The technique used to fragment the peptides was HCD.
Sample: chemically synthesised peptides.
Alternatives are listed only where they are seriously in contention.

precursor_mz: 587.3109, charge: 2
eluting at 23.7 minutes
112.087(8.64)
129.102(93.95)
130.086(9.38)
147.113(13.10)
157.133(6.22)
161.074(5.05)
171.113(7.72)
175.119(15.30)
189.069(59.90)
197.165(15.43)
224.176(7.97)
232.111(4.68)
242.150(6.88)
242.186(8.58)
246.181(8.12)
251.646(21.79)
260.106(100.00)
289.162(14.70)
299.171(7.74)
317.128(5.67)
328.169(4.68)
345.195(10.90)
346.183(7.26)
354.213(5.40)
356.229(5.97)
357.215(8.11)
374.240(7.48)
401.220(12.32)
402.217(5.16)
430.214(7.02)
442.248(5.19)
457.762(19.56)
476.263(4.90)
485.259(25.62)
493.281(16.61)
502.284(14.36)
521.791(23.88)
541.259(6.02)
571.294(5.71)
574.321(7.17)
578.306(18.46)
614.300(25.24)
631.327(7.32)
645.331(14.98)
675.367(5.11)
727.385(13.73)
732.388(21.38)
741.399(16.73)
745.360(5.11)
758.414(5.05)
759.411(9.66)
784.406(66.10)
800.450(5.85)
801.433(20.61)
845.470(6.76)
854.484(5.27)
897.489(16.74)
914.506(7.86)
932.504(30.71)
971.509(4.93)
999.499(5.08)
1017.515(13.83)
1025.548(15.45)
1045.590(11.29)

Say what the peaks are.
175.12 y1 +R | 289.16 y3 +GG | 502.28 y5 +GR | 631.33 y6 +E | 801.43 y8 +GL | 401.22 y8(2+) | 457.76 y9(2+) +L | 493.28 y10(2+) +A | 521.79 y11(2+) +G | 189.07 b2 +MG | 260.11 b3 +A | 430.21 b5 +LG | 999.50 b11 | 485.26 y5-17 | 614.30 y6-17 | 727.39 y7-17 | 784.41 y8-17 | 897.49 y9-17 | 1025.55 y11-17 | 161.07 a2 | 232.11 a3 | 402.22 a5 | 971.51 a11 | 578.31 precursor-18(2+) | 171.11 int(LG) | 242.15 int(GAL) | 299.17 int(GALG) | 112.09 immonium R-17

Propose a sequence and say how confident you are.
{"MGALGLEGRGGR": 0.99}